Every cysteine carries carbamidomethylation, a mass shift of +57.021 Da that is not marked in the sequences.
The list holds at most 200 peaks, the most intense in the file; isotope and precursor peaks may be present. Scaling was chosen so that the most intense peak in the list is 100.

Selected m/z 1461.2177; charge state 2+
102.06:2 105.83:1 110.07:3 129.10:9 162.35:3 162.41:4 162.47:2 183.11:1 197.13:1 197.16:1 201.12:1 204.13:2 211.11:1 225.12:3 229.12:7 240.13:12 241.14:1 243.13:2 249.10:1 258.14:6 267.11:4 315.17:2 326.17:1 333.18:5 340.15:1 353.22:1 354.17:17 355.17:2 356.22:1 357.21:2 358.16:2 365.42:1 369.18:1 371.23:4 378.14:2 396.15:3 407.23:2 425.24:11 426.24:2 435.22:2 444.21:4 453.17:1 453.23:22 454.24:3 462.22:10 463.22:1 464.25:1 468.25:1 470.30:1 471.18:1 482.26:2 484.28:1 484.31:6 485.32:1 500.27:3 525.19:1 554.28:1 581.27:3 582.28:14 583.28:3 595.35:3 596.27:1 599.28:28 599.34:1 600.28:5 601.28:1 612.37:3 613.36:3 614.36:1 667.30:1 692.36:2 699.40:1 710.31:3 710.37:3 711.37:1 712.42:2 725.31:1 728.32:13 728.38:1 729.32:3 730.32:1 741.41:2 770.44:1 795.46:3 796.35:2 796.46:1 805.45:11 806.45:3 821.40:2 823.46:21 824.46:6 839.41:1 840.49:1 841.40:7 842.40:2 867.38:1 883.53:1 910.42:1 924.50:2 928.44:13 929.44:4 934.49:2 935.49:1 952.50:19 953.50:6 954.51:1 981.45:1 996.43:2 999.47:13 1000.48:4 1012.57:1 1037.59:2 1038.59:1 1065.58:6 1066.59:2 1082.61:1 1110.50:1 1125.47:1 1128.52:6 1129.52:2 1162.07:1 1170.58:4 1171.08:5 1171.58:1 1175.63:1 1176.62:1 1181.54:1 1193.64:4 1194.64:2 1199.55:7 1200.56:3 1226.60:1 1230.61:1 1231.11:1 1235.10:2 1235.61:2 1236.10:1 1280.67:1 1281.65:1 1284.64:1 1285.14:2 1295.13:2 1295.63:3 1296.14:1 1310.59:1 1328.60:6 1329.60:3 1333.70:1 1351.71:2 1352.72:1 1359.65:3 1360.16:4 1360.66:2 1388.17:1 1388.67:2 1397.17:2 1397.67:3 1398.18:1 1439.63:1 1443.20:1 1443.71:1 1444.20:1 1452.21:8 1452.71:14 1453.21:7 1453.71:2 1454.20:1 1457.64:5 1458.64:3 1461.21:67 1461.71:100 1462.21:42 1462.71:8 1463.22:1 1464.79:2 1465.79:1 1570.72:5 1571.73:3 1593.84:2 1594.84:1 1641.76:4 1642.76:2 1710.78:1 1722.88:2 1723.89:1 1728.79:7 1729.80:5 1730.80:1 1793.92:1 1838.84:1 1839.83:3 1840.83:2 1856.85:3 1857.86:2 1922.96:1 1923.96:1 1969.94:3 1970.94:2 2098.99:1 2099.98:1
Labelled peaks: y2 +GK at 204.13; y3 +E at 333.18; y4 +E at 462.22; y5 +H at 599.28; y6 +E at 728.32; y7 +L at 841.40; y8 +S at 928.44; y9 +A at 999.47; y10 +E at 1128.52; y11 +A at 1199.55; y12 +E at 1328.60; y13 +E at 1457.64; y14 +L at 1570.72; y15 +A at 1641.76; y16 +S at 1728.79; y17 +Q at 1856.85; y18 +L at 1969.94; y19 +E at 2098.99; y21^2 +KL at 1170.58; y22^2 +E at 1235.10; y23^2 +V at 1284.64; b2 +[Gln->pyro-Glu]-QL at 225.12; b3 +E at 354.17; b4 +V at 453.23; b5 +E at 582.28; b6 +K at 710.37; b7 +L at 823.46; b8 +E at 952.50; b9 +L at 1065.58; b10 +Q at 1193.64; b11 +S at 1280.67; b12 +A at 1351.71; b13 +L at 1464.79; b14 +E at 1593.84; b15 +E at 1722.88; b16 +A at 1793.92; b17 +E at 1922.96; b21^2 at 1162.07; b22^2 +H at 1230.61; b23^2 +E at 1295.13; b24^2 +E at 1359.65; b25^2 +G at 1388.17; y1-H2O at 129.10; y3-H2O at 315.17; y4-H2O at 444.21; y5-H2O at 581.27; y6-H2O at 710.31; y8-H2O at 910.42; y9-H2O at 981.45; y10-H2O at 1110.50; y11-H2O at 1181.54; y12-H2O at 1310.59; y13-H2O at 1439.63; y16-H2O at 1710.78; y17-H2O at 1838.84; y17-NH3 at 1839.83; b4-H2O at 435.22; b6-H2O at 692.36; b7-H2O at 805.45; b8-H2O at 934.49; b10-H2O at 1175.63; b10-NH3 at 1176.62; b12-H2O at 1333.70; a2 at 197.13; a3 at 326.17; a4 at 425.24; a5 at 554.28; a7 at 795.46; a8 at 924.50; a9 at 1037.59; parent-H2O^2 at 1452.21; parent^2 at 1461.21; internal SL-H2O at 183.11; internal SL at 201.12; internal EV-H2O at 211.11; internal EV at 229.12; internal EK-H2O at 240.13; internal LE at 243.13; internal EH-H2O at 249.10; internal EK at 258.14; internal EH at 267.11; internal EVE-H2O at 340.15; internal EKL-H2O at 353.22; internal LEL at 356.22; internal VEK at 357.21; internal EVE at 358.16; internal EKL at 371.23; internal EHE-H2O at 378.14; internal EHE at 396.15; internal HEEG at 453.17; internal VEKL at 470.30; internal LELQ at 484.28; internal KLEL at 484.31; internal EKLE at 500.27; internal EHEE at 525.19; E immonium at 102.06; H immonium at 110.07; internal EK-H2O+i at 241.14; b3+i at 355.17; a4+i at 426.24; b4+i at 454.24; y4+i at 463.22; internal KLEL+i at 485.32; b5+i at 583.28; y5+i at 600.28; y5+2i at 601.28; b6+i at 711.37; y6+i at 729.32; y6+2i at 730.32; a7+i at 796.46; b7-H2O+i at 806.45; b7+i at 824.46; y7+i at 842.40; y8+i at 929.44; b8-H2O+i at 935.49; b8+i at 953.50; b8+2i at 954.51; y9+i at 1000.48; a9+i at 1038.59; b9+i at 1066.59; y10+i at 1129.52; y21^2+i at 1171.08; y21^2+2i at 1171.58; b10+i at 1194.64; y11+i at 1200.56; b22^2+i at 1231.11; y22^2+i at 1235.61; y22^2+2i at 1236.10; y23^2+i at 1285.14; b23^2+i at 1295.63; b23^2+2i at 1296.14; y12+i at 1329.60; b12+i at 1352.72; b24^2+i at 1360.16; b24^2+2i at 1360.66; b25^2+i at 1388.67; parent-H2O^2+i at 1452.71; parent-H2O^2+2i at 1453.21; parent-H2O^2+3i at 1453.71; y13+i at 1458.64; parent^2+i at 1461.71; parent^2+2i at 1462.21; parent^2+3i at 1462.71; b13+i at 1465.79; y14+i at 1571.73; b14+i at 1594.84; y15+i at 1642.76; b15+i at 1723.89; y16+i at 1729.80; y16+2i at 1730.80; y17-NH3+i at 1840.83; y17+i at 1857.86; b17+i at 1923.96; y18+i at 1970.94; y19+i at 2099.98
Sequence: [Gln->pyro-Glu]-QLEVEKLELQSALEEAEASLEHEEGK
Estimated probability: 0.99
Mods: cyclisation to pyroglutamate on the N-terminus
Formula: C125H201N31O49
Precursor mass error: +0.7 ppm
Matched intensity: 92%
Cleavages seen: 24 of 25
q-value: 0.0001
Source protein: Myosin-6 (MYH6, P13533)

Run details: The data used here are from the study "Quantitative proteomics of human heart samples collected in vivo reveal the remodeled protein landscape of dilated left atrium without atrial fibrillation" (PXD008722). Sample from Homo sapiens. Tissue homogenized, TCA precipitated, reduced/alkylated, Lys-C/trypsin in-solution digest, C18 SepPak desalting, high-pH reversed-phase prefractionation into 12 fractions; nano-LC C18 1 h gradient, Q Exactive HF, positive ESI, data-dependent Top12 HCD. Sample details: material: right atrium biopsy; clinical group: mitral valve regurgitation; fraction: 12. Digestion enzyme: trypsin. Fragmentation was carried out by HCD.